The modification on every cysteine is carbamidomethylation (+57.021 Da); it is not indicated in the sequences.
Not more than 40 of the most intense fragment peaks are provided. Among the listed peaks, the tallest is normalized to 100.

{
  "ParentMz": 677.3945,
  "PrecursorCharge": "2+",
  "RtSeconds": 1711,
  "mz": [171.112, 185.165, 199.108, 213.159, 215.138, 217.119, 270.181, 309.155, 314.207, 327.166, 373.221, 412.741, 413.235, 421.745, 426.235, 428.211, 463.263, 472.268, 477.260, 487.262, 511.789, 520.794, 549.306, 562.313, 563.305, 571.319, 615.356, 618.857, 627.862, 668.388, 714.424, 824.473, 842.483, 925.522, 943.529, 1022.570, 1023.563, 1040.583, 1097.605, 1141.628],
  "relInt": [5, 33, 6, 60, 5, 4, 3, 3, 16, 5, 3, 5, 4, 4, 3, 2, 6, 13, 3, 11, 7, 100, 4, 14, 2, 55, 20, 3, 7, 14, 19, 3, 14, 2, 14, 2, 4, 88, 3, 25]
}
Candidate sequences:
1. VLTPTQVKNRPT (99%)
PTMs: none
Elemental formula: C59H104N18O18
Calculated monoisotopic mass: 1352.7776 Da
Error: -2.3 ppm
Protein match: Phosphatidylethanolamine-binding protein 1 (PEBP1, P30086)
Taxon: Homo sapiens
Neutral mass: 1352.774 Da
Residues whose order the peaks leave open: P11-T12
Assigned peaks: y2 (217.119), y3 (373.221), y4 (487.262), y5 (615.356), y6 (714.424), y7 (842.483), y7^2 (421.745), y8 (943.529), y8^2 (472.268), y9 (1040.583), y9^2 (520.794), y10 (1141.628), y10^2 (571.319), y11^2 (627.862), b2 (213.159), b3 (314.207), y2-18 (199.108), y7-18 (824.473), y7-18^2 (412.741), y7-17^2 (413.235), y8-18 (925.522), y8-18^2 (463.263), y9-18 (1022.570), y9-17 (1023.563), y9-18^2 (511.789), y10-18^2 (562.313), y11-18^2 (618.857), a2 (185.165), p-18^2 (668.388), LT internal (215.138), PTQ-18 internal (309.155), PTQ internal (327.166), PTQV internal (426.235), TPTQ internal (428.211)

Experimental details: Sample origin: Homo sapiens. The method of fragmentation was HCD.